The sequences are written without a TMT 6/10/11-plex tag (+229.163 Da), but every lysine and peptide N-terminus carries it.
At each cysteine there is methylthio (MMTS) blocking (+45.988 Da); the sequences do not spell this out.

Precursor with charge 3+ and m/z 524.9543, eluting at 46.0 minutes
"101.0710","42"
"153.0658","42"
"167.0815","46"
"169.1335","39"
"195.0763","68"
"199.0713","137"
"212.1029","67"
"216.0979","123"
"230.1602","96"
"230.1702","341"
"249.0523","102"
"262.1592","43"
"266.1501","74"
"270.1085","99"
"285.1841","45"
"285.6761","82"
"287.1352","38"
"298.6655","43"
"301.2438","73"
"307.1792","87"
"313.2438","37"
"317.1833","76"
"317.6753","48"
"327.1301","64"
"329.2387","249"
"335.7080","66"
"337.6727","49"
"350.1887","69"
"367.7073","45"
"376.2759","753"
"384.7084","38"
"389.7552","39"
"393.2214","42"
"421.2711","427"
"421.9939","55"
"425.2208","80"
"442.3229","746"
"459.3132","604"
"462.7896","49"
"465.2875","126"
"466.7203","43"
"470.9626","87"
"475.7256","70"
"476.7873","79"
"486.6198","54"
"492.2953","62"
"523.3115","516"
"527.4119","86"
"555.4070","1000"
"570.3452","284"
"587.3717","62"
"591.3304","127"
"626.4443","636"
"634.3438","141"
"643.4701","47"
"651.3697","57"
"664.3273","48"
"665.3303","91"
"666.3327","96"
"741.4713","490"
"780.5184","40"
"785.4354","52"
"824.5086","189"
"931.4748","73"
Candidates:
  VLIADT[+79.9663]QM[+15.9949]K - 0.99
Calculated monoisotopic mass: 1571.8400 Da
Precursor mass error: +0.7 ppm
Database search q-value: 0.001
From protein: Titin (Ttn, A2ASS6)
Neutral mass: 1571.841 Da
Peak identities:
101.0710 imm(Q)
230.1602 y2-CH4SO²⁺
230.1702 tag ion
262.1592 y2²⁺
301.2438 a1
317.6753 y3-NH3²⁺
329.2387 b1
367.7073 y4-H3PO4²⁺
376.2759 y1
425.2208 y5-H3PO4²⁺
442.3229 b2
459.3132 y2-CH4SO
492.2953 p-H3PO4³⁺
523.3115 y2
527.4119 a3
555.4070 b3
587.3717 y3-CH4SO
626.4443 b4
634.3438 y3-NH3
651.3697 y3
741.4713 b5
824.5086 b6-H3PO4

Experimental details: The biological material was derived from Mus musculus. Conditions of this sample: strain: C57BL/6J; material: quadriceps muscle; extract: TiO2 phosphopeptide enrichment (acetyl-lysine flow-through); sex: male; mixed groups: young, aged, aged + Corylin, pooled reference. Digestion protease: trypsin. The spectra were recorded on Orbitrap Fusion Lumos.